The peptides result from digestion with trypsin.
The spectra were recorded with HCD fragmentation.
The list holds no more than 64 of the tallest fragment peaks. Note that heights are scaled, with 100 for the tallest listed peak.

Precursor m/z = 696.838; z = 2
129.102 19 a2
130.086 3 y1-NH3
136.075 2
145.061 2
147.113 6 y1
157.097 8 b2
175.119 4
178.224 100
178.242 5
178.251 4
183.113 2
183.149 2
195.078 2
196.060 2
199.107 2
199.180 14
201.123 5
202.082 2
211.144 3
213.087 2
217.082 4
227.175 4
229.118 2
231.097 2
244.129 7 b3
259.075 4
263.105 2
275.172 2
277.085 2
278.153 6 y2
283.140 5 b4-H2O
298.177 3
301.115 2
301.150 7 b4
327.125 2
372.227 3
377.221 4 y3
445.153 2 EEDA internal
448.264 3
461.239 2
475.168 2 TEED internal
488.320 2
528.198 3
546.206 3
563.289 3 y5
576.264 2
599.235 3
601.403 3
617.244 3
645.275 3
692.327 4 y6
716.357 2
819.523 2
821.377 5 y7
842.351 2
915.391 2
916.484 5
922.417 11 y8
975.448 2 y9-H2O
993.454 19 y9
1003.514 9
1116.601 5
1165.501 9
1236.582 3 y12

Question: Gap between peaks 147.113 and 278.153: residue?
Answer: A residue mass of 131.040, that of methionine (M), matches the observed gap of 131.040.

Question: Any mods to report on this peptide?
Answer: None.

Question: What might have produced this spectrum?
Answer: GVSGVATEEDAVMK
Confidence: 0.99